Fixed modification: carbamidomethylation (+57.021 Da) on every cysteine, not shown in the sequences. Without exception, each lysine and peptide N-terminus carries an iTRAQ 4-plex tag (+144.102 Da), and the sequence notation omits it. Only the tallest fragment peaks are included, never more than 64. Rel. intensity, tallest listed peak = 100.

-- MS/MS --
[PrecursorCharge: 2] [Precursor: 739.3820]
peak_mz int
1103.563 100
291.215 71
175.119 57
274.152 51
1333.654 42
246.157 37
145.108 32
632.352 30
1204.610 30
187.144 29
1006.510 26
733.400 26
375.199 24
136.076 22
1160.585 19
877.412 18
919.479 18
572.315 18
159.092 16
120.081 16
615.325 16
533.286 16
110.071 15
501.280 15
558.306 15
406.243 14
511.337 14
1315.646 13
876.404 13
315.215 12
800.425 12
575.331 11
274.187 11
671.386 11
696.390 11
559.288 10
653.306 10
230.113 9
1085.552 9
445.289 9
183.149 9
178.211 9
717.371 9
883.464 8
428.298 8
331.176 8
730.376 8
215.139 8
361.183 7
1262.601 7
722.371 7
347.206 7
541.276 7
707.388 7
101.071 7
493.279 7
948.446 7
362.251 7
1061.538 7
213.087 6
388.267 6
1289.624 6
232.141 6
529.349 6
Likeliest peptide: ETPSWTGPGFVR
Confidence in the match: very strong
PTMs: only the fixed ones
Chemical formula: C65[13C]3H100N17[15N]O19
Protein: Laminin subunit beta-2 (Lamb2, Q61292)
Taxon: Mus musculus
Order not shown by the fragments: P8-F10
What each peak is: y(10) = 1103.563 | y(1) = 175.119 | b(1) = 274.152 | a(1) = 246.157 | intact tag = 145.108 | y(6) = 632.352 | y(11) = 1204.610 | y(9) = 1006.510 | y(7) = 733.400 | b(2) = 375.199 | y(8) = 919.479 | immonium W = 159.092 | immonium F = 120.081 | y(6)-NH3 = 615.325 | y(5)-NH3 = 558.306 | y(5) = 575.331 | y(2) = 274.187 | b(4) = 559.288 | y(10)-H2O = 1085.552 | p-H2O++ = 730.376 | a(2) = 347.206 | b(4)-H2O = 541.276

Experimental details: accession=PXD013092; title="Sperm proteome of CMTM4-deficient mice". Taxon: Mus musculus. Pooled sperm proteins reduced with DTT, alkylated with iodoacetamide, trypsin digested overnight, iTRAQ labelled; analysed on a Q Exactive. Experimental condition: material: sperm; itraq mix: Cmtm4 knockout and wild type. The sample was digested using trypsin. Recorded on Q Exactive.